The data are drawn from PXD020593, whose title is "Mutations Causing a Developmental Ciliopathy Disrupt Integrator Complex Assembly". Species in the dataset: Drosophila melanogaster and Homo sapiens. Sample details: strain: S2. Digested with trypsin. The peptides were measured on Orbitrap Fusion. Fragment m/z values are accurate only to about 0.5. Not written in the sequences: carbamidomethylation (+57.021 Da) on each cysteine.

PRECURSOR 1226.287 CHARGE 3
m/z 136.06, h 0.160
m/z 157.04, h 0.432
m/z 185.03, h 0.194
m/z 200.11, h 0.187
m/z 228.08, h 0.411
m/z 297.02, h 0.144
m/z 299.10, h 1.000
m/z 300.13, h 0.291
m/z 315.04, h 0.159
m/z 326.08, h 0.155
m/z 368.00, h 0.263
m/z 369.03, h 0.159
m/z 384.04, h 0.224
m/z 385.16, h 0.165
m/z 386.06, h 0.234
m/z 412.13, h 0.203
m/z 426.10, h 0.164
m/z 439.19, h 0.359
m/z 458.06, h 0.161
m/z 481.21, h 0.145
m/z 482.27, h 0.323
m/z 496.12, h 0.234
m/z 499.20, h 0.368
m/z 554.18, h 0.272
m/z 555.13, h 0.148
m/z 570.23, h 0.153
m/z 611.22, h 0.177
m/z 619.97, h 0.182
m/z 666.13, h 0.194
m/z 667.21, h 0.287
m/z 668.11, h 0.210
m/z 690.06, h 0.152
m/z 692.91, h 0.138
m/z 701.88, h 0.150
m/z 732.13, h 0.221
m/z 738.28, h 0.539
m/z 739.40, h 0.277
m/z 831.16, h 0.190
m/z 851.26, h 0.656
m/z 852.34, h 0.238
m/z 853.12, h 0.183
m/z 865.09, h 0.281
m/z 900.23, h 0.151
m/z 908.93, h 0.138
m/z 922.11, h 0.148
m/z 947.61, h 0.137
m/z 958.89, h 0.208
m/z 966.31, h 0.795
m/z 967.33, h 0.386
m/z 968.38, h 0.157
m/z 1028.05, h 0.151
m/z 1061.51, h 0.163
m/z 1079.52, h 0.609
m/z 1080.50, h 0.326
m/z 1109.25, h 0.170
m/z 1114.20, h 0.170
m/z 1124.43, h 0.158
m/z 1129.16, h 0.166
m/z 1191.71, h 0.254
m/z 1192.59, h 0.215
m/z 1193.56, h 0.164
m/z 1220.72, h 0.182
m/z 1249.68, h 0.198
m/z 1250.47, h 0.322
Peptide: ALNLSPNNAVVHGNLACVYYEQGLIDLAIDTYR, 0.90
PTMs: only the fixed ones
Calculated mass: 3675.8355 Da
Share of listed intensity explained: 48%
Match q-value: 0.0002
Protein match: UDP-N-acetylglucosamine--peptide N-acetylglucosaminyltransferase 110 kDa subunit (sxc, Q7KJA9)
Organism: Drosophila melanogaster
Neutral mass: 3675.839 Da
Order not fixed by the main ion series: A1-L2, N7-Q22, I25-D26, T31-R33
Matched peaks: 439.19 is y3 +TYR, 554.18 is y4 +D, 667.21 is y5 +I, 738.28 is y6 +A, 851.26 is y7 +L, 1079.52 is y9 +ID, 1192.59 is y10 +L, 1249.68 is y11 +G, 1028.05 is y27+++, 185.03 is b2 +AL, 299.10 is b3 +N, 412.13 is b4 +L, 499.20 is b5 +S, 1061.51 is y9-H2O, 481.21 is b5-H2O, 157.04 is a2 or y1-H2O, 966.31 is y8 or y16++, 136.06 is imm. Y, 739.40 is y6 isotope, 852.34 is y7 isotope, 1080.50 is y9 isotope, 1193.56 is y10 isotope